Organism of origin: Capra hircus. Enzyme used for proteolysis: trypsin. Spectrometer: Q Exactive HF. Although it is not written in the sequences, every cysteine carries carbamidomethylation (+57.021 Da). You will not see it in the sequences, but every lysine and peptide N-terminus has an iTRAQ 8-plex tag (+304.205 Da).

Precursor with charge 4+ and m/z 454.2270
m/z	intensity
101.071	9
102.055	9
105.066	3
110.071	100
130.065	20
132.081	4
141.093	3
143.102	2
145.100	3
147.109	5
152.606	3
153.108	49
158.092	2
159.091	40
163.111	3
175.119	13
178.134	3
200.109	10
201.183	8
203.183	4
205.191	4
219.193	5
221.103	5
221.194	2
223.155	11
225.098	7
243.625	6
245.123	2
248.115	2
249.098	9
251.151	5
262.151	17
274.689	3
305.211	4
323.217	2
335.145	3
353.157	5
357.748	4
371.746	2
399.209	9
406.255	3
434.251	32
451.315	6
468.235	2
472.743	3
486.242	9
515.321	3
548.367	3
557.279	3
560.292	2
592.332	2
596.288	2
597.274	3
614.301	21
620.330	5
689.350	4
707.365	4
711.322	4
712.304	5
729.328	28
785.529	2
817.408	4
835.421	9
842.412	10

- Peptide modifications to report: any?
  Modified: yes (deamidation on N7).

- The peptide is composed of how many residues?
  A total of 13 residues.

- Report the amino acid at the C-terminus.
  R, arginine.

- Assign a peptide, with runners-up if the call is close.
  EWSQHIN(+0.98)GASHSR
Estimated confidence: 0.99
Other possibilities: none

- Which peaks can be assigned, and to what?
  101.071 [immonium Q] | 102.055 [immonium E] | 110.071 [immonium H] | 158.092 [y(1)-17] | 159.091 [immonium W] | 175.119 [y(1)] | 200.109 [y(3)^2] | 223.155 [internal HI-28] | 225.098 [internal SH] | 243.625 [y(4)^2] | 245.123 [y(2)-17] | 251.151 [internal HI] | 262.151 [y(2)] | 305.211 [tag ion] | 335.145 [internal SQH-18] | 353.157 [internal SQH] | 399.209 [y(3)] | 434.251 [b(1)] | 468.235 [y(4)-18] | 486.242 [y(4)] | 557.279 [y(5)] | 596.288 [y(6)-18] | 597.274 [y(6)-17] | 614.301 [y(6)] | 620.330 [b(2)] | 689.350 [b(3)-18] | 707.365 [b(3)] | 711.322 [y(7)-18] | 712.304 [y(7)-17] | 729.328 [y(7)] | 817.408 [b(4)-18] | 835.421 [b(4)] | 842.412 [y(8)]

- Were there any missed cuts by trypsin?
  Missed sites: 0.

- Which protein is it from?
  Matrin-3 (MATR3, A0A8C2PFC6), residues 353 to 365.

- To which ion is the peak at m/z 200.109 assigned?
  The ion y(3)^2 accounts for m/z 200.109: the last 3 residues (HSR), charge 2+.